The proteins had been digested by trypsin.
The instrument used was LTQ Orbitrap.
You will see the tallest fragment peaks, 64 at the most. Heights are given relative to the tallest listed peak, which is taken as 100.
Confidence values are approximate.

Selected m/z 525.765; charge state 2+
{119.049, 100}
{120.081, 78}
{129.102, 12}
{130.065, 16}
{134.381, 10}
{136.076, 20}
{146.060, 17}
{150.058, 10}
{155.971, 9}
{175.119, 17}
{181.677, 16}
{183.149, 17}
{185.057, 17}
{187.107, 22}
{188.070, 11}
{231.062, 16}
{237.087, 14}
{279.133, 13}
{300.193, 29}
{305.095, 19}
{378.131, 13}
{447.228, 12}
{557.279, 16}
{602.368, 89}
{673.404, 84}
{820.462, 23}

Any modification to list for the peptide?
Negative.

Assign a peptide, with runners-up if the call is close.
DDFASQLVR
P(correct): 0.99

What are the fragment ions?
120.08 → imm(F)
175.12 → y1
231.06 → b2
378.13 → b3
602.37 → y5
673.40 → y6
820.46 → y7